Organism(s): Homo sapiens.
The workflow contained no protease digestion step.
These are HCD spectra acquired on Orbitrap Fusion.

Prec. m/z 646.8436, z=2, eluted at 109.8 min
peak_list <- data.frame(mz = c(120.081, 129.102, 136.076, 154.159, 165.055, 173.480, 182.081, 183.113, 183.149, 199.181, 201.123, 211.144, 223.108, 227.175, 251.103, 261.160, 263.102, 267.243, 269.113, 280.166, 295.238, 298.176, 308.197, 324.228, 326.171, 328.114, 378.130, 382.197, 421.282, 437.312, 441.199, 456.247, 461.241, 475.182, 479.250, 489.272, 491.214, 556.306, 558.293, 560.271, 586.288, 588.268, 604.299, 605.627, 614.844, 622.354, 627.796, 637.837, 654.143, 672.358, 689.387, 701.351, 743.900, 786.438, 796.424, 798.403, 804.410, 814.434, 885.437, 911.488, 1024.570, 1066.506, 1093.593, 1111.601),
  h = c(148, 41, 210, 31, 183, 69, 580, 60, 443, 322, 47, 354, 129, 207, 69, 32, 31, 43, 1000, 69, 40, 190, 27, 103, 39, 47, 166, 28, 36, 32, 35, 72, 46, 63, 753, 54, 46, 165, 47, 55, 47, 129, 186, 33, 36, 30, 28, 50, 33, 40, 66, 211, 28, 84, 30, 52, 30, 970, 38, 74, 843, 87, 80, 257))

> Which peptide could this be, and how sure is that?
* IIFDDPLPISY, probability 0.99

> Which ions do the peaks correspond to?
[(182.081, "y1"), (269.113, "y2"), (382.197, "y3"), (479.250, "y4"), (689.387, "y6"), (804.410, "y7"), (1066.506, "y9"), (227.175, "b2"), (489.272, "b4"), (604.299, "b5"), (701.351, "b6"), (814.434, "b7"), (911.488, "b8"), (1024.570, "b9"), (1111.601, "b10"), (251.103, "y2-H2O"), (461.241, "y4-H2O"), (586.288, "b5-H2O"), (796.424, "b7-H2O"), (1093.593, "b10-H2O"), (199.181, "a2"), (786.438, "a7"), (637.837, "p-H2O++"), (183.113, "int(IS-H2O)"), (183.149, "int(PL-CO)"), (201.123, "int(IS)"), (211.144, "int(PL)"), (261.160, "int(IF)"), (263.102, "int(FD)"), (280.166, "int(PIS-H2O)"), (298.176, "int(PIS)"), (308.197, "int(PLP)"), (324.228, "int(LPI)"), (326.171, "int(DPL)"), (328.114, "int(DDP)"), (378.130, "int(FDD)"), (421.282, "int(PLPI)"), (441.199, "int(DDPL)"), (475.182, "int(FDDP)"), (491.214, "int(IFDD)"), (120.081, "Imm-F"), (136.076, "Imm-Y")]

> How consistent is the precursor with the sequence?
m/z calculated: 646.8423. Resulting error: +2.0 ppm.

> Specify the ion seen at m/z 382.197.
The m/z 382.197 peak is y3, meaning the last 3 residues (ISY), charge 1+.

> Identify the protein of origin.
Ankyrin repeat domain-containing protein 17 (ANKRD17, O75179), residues 1583 to 1593.

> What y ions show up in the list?
y1, y2, y3, y4, y6, y7 and y9.